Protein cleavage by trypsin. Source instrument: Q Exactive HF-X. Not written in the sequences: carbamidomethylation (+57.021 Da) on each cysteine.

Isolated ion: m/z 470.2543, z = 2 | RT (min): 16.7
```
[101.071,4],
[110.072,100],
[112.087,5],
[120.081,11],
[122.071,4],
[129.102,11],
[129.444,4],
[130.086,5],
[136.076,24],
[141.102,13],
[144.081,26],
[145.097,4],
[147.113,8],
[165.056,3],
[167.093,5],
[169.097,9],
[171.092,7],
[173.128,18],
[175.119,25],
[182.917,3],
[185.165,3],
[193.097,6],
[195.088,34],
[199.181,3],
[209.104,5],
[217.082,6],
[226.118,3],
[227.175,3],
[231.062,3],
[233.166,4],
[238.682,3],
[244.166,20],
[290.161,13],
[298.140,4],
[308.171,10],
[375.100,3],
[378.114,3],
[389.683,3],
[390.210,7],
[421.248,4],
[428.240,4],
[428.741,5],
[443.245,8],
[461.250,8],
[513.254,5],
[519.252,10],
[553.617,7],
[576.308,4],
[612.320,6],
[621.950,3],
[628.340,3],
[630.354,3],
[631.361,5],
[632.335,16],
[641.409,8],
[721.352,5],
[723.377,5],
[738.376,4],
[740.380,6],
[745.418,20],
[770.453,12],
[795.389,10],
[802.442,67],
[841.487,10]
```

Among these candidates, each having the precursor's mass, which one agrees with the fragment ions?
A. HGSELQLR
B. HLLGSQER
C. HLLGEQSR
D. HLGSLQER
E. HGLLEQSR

HGLLEQSR, labeled E. For the b and y ions, the match counts are 4 for A, 4 for B, 5 for C, 4 for D and 8 for E.

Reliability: 0.99
Ion assignments: H immonium 110.07, y_7 802.44, b_2 195.09, y_1 175.12, y_6 745.42, y_5 632.34, b_3-H2O 290.16, b_3 308.17, y_4 519.25, parent-H2O++ 461.25, y_3 390.21, a_2 167.09, R-NH3 immonium 112.09, Q immonium 101.07, int(LL) 227.18, int(LL-CO) 199.18